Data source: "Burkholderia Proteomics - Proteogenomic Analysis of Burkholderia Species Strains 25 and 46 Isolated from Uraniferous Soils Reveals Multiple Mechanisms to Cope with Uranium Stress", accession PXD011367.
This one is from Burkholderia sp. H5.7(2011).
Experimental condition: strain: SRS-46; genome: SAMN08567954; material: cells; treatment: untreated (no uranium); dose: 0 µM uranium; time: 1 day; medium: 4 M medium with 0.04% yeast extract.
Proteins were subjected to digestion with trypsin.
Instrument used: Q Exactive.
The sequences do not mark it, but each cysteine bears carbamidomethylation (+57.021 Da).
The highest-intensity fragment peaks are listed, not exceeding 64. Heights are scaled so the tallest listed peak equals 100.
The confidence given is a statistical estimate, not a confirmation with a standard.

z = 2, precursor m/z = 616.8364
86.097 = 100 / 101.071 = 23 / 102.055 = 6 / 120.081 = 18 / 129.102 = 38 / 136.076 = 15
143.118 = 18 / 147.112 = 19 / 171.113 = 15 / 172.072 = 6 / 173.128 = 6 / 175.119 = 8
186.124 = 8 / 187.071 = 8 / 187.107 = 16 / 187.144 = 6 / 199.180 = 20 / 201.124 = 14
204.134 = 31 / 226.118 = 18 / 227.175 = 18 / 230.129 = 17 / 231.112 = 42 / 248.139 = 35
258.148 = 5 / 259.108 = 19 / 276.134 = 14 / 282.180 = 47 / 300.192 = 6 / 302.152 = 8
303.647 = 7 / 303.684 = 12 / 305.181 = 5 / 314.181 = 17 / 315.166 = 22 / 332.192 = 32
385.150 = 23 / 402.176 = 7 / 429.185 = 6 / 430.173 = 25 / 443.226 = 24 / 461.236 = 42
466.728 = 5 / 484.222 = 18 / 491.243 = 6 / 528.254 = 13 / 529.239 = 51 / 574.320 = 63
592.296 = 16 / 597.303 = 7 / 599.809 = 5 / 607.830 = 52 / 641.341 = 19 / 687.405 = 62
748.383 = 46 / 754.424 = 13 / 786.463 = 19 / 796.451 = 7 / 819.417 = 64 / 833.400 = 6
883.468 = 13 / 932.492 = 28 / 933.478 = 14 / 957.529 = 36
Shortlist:
#1 QFGNVLLEQGK (prob. 99%)
Modifications: none; Elemental formula: C55H89N15O17; Theoretical neutral mass: 1231.6561 Da; Matched intensity: 63%; Bond coverage: 8 of 10
Labelled peaks: 86.097 -> imm L/I | 101.071 -> a1+ | 102.055 -> imm E | 120.081 -> imm F | 129.102 -> y1-H2O+ | 147.112 -> y1+ | 172.072 -> GN internal | 186.124 -> y2-H2O+ | 187.107 -> y2-NH3+ | 199.180 -> LL-CO internal | 204.134 -> y2+ | 227.175 -> LL internal | 248.139 -> a2+ | 259.108 -> b2-NH3+ | 276.134 -> b2+ | 314.181 -> y3-H2O+ | 315.166 -> y3-NH3+ | 332.192 -> y3+ | 429.185 -> b4-H2O+ | 430.173 -> b4-NH3+ | 443.226 -> y4-H2O+ | 461.236 -> y4+ | 528.254 -> b5-H2O+ | 529.239 -> b5-NH3+ | 574.320 -> y5+ | 607.830 -> p-H2O++ | 641.341 -> b6-H2O+ | 687.405 -> y6+ | 754.424 -> b7-H2O+ | 786.463 -> y7+ | 883.468 -> b8-H2O+ | 957.529 -> y9+
Probably mixed in: VSLIAGVTADASK, 2+, precursor 616.35. Ions: 300.192 -> b3+ | 305.181 -> y3+ | 491.243 -> y5+ | 592.296 -> y6+ | 748.383 -> y8+ | 819.417 -> y9+